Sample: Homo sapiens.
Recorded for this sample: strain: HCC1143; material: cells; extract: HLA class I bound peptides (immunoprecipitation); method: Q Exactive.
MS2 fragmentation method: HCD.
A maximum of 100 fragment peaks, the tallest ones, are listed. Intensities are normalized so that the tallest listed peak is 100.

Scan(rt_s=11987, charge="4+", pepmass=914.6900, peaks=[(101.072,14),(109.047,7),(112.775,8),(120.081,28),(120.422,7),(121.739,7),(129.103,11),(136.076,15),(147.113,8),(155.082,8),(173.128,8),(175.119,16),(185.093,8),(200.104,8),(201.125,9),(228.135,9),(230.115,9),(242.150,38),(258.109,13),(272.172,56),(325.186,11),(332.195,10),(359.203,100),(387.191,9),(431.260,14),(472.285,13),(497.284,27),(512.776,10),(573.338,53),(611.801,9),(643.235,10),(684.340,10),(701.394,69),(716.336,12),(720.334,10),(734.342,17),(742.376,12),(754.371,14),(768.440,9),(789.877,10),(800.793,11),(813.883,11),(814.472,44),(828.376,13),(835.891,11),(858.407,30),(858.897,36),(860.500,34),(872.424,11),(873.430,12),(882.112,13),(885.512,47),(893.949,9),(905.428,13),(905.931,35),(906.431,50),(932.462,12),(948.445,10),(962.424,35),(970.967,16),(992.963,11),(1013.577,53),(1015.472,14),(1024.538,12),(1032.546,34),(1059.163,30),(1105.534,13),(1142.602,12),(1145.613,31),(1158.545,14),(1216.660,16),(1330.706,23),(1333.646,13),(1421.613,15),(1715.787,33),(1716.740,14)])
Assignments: {"175.119": "y1+", "272.172": "y2+", "359.203": "y3+", "472.285": "y4+", "573.338": "y5+", "701.394": "y6+", "814.472": "y7+", "885.512": "y8+", "1013.577": "y9+", "1142.602": "y10+", "387.191": "b3+", "734.342": "b6+", "962.424": "b8+", "1158.545": "b10+", "1715.787": "b15+", "858.407": "b15++", "228.135": "y4-NH3++", "185.093": "b3-H2O++", "716.336": "b6-H2O+", "813.883": "b14-H2O++", "155.082": "int. PG", "173.128": "int. LS-CO", "200.104": "int. QA", "201.125": "int. LS", "230.115": "int. TQ", "242.150": "int. LQ", "258.109": "int. QE", "325.186": "int. PVQ", "101.072": "Imm-Q", "136.076": "Imm-Y"}
Top candidate: EKEPSYPMPVQETQAPESPGENSEQALQTLSPR as its M+1 isotope
ID confidence: moderate, 80%
Runners-up: EKEPSYPMPVQETQAPESPGEN[Deamidated]SEQALQTLSPR (very low, 10%)
Precursor neutral mass: 3654.731 Da (M+1 peak)